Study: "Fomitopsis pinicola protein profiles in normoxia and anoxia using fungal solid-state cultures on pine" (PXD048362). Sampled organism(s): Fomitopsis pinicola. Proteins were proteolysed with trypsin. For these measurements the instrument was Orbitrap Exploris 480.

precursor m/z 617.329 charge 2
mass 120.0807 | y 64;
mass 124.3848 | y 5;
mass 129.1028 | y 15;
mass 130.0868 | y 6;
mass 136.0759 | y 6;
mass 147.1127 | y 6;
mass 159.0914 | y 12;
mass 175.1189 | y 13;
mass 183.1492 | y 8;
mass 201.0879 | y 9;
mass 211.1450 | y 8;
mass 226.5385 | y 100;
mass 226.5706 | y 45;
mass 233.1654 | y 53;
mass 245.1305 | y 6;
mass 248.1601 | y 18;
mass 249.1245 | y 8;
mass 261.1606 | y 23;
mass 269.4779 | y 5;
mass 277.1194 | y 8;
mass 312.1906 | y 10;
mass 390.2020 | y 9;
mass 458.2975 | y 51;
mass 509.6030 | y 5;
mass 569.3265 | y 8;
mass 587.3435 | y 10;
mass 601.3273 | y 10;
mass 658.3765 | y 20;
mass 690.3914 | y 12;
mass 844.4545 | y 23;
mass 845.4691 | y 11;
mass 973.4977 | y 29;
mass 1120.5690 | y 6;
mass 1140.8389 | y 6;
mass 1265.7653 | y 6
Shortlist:
1. LFEWAEPITK 99%
Elemental formula: C60H88N12O16
Bond coverage: 8 of 9
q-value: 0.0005
Specificity: one end was not made by the enzyme
Peak annotations: y1 at 147.1127, y2 at 248.1601, y4 at 458.2975, y5 at 587.3435, y6 at 658.3765, y7 at 844.4545, y8 at 973.4977, y9 at 1120.5690, b2 at 261.1606, b3 at 390.2020, y1-H2O at 129.1028, y1-NH3 at 130.0868, y5-H2O at 569.3265, a2 at 233.1654, int PI-CO at 183.1492, int AE at 201.0879, int PI at 211.1450, int FE-CO at 249.1245, int FE at 277.1194, int PIT at 312.1906, F immonium at 120.0807, W immonium at 159.0914